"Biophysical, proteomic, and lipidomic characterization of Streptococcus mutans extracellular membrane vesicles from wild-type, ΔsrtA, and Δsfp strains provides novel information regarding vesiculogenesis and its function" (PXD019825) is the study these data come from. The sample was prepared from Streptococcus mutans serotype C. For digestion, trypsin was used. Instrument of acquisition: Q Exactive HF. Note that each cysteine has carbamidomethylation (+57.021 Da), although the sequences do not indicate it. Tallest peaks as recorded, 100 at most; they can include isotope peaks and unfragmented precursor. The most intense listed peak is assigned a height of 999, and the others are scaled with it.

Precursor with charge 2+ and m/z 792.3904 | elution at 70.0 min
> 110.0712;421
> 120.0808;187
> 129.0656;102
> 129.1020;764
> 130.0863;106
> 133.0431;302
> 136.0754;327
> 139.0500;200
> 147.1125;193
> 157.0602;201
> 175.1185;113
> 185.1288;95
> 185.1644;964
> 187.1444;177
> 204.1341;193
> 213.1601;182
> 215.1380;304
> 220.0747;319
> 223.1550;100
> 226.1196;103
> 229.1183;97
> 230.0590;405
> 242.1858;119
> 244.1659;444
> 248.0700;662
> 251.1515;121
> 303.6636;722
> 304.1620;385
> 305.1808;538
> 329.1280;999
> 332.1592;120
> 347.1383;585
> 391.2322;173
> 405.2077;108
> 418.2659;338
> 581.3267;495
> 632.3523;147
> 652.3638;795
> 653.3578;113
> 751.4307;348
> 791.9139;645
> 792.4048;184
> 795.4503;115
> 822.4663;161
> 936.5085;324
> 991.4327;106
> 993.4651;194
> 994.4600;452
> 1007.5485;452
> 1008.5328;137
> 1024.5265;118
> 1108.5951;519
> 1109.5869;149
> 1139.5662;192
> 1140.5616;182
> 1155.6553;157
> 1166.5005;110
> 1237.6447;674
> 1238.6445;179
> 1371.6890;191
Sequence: CSVETANAVAYLTGK (near certain, 99%)
Mods: only the fixed ones; Formula: C67H110N18O24S; Theoretical neutral mass: 1582.7661 Da; Error: +0.1 ppm; Source protein: Trk system potassium uptake protein TrkA (IGS65_000925, A0AAX1K3D4); Position in protein: 62-76; Protein's organism: Streptococcus mutans; Order not fixed by the main ion series: C1-S2
Annotation:
129.1020: y_1-H2O
130.0863: y_1-NH3
133.0431: a_1
136.0754: immonium Y
147.1125: y_1
187.1444: LT-CO internal
204.1341: y_2
215.1380: LT internal
220.0747: a_2
229.1183: VE internal
230.0590: b_2-H2O
248.0700: b_2
305.1808: y_3
329.1280: b_3-H2O
347.1383: b_3
418.2659: y_4
581.3267: y_5
652.3638: y_6
751.4307: y_7
822.4663: y_8
936.5085: y_9
1007.5485: y_10
1108.5951: y_11
1166.5005: b_11
1237.6447: y_12
1238.6445: y_12 M+1